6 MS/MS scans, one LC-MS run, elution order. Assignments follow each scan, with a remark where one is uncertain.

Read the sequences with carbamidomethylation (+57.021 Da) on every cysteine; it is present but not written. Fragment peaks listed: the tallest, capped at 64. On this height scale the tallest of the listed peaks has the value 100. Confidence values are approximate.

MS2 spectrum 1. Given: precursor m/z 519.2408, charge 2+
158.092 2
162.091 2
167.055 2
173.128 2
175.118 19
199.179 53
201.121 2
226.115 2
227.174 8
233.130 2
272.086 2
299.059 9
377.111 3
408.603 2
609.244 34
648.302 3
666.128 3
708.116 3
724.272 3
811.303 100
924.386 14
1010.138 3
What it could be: {"IISDCME[Methyl]R": "90%"}
Bond coverage: 5 of 7 | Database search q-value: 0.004
Peaks accounted for: 811.303 y6, 199.179 a2, 609.244 y4, 175.118 y1, 924.386 y7, 227.174 b2, 724.272 y5, 173.128 int IS-CO, 201.121 int IS, 158.092 y1-NH3

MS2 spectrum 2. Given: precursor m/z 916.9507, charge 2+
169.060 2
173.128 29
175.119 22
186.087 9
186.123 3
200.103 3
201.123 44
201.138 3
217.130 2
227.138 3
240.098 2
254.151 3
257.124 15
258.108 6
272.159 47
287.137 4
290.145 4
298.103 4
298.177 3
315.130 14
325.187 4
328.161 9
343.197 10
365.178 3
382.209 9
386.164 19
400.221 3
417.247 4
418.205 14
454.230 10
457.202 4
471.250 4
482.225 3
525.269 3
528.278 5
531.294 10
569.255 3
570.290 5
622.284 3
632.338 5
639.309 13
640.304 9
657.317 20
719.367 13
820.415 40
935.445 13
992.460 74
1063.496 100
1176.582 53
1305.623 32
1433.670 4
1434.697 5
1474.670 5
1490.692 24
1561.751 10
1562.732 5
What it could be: {"SLAAGQEIAGDTST[Formyl]LQDK": "70%", "SLAAGQEIAGDTS[Formyl]TLQDK": "15%"}
The peaks do not settle the modification site.
Peaks accounted for, taking the likeliest candidate: 1063.496 y10, 992.460 y9, 1176.582 y11, 272.159 b3, 201.123 b2, 820.415 y7, 1305.623 y12, 173.128 a2, 1490.692 y14, 657.317 b7, 257.124 int AGQ, 315.130 int GQE, 639.309 b7-H2O, 935.445 y8, 719.367 y6, 343.197 b4, 1561.751 y15, 382.209 b5-H2O, 328.161 int AAGQ, 186.087 int GQ, 640.304 b7-NH3, 258.108 int QE, 528.278 b6, 1433.670 y13, 325.187 b4-H2O, 400.221 b5, 254.151 b3-H2O, 200.103 int AAG, 240.098 int QE-H2O

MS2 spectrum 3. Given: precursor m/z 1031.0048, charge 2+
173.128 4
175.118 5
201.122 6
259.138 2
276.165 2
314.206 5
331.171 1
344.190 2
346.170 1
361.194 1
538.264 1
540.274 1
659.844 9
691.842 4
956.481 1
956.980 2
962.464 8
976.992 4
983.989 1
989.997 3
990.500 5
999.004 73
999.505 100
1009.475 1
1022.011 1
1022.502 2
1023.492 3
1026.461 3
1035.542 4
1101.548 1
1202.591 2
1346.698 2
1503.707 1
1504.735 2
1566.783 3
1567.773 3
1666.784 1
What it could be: not identified

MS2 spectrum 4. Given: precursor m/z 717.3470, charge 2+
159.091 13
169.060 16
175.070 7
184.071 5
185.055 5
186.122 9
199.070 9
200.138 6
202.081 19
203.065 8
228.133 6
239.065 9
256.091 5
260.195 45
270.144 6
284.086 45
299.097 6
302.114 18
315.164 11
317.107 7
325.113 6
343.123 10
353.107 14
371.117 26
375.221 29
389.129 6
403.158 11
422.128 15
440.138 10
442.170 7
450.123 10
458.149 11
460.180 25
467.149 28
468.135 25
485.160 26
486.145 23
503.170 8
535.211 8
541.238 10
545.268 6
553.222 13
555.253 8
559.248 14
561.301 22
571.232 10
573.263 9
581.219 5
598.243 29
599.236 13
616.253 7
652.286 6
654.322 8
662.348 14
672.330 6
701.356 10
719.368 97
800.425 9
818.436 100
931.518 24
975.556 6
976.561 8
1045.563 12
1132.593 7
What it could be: {"DSNGT[Formyl]LVMEALQK": "40%"}
Peaks accounted for: 818.436 y7, 719.368 y6, 598.243 b6-H2O, 485.160 b5-H2O, 931.518 y8, 486.145 b5-NH3, 701.356 y6-H2O, 800.425 y7-H2O, 203.065 b2, 503.170 b5, 616.253 b6, 175.070 a2, 317.107 b3, 299.097 b3-H2O, 185.055 b2-H2O

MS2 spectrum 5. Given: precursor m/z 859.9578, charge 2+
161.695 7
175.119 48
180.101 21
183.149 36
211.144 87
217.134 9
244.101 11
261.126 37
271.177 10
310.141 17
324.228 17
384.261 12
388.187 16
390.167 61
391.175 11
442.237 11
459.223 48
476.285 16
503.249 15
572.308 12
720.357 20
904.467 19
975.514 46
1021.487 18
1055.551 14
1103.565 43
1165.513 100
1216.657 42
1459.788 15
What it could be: unassigned

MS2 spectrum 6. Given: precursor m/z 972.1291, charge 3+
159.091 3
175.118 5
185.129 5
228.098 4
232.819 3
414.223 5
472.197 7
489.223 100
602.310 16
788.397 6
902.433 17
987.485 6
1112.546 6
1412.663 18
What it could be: {"EGVKN[Deamidated]FDPVYLFDEGSTINWIPCGR": "85%"}
Bond coverage: 6 of 24
Peaks accounted for: 489.223 y4, 902.433 y7, 602.310 y5, 472.197 y4-NH3, 987.485 b9, 788.397 y6, 175.118 y1, 159.091 imm(W)

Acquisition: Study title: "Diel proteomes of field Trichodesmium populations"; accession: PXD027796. Conditions of this sample: organism: Trichodesmium; material: colonies of mixed morphology; setting: open ocean surface, subtropical Atlantic; extract: SDS protein extract, tryptic digest. Enzyme used for proteolysis: trypsin. Spectrometer: Q Exactive HF.